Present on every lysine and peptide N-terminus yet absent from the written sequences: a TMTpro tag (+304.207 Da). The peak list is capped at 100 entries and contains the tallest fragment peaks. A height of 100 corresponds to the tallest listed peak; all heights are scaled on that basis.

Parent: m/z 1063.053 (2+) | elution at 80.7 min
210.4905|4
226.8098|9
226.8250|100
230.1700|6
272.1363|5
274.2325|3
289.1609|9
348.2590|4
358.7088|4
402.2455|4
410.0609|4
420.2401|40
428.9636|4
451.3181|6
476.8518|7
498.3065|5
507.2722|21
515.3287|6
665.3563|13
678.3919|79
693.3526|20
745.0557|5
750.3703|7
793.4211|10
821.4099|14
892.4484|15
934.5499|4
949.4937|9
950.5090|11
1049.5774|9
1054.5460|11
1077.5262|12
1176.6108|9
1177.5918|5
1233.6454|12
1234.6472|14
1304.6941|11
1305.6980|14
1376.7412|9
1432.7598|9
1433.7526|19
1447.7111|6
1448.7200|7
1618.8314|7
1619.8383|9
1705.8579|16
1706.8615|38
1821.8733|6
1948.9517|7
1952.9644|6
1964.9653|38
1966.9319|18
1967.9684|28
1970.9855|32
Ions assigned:
289.1609	y2 +NR
402.2455	y3 +I
515.3287	y4 +L
678.3919	y5 +Y
793.4211	y6 +D
1233.6454	y11
1304.6941	y12 +A
1432.7598	y14 +GA
1618.8314	y15 +W
1705.8579	y16 +S
420.2401	b1 +D
507.2722	b2 +S
693.3526	b3 +W
750.3703	b4 +G
821.4099	b5 +A
892.4484	b6 +A
1077.5262	b8 +GQ
1447.7111	b12
272.1363	y2-NH3
498.3065	y4-NH3
665.3563	a3
1054.5460	prec-NH3++
1234.6472	y11 isotope
1305.6980	y12 isotope
1448.7200	b12 isotope
1619.8383	y15 isotope
Top candidate: DSWGAAGQVGVDYLINR
Estimated confidence: 99%
Monoisotopic mass: 2124.0925 Da
Neutral mass: 2124.091 Da
Residues whose order the peaks leave open: G7-Q8, V9-V11, N16-R17

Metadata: Enzyme: trypsin. Spectra from Orbitrap Fusion Lumos.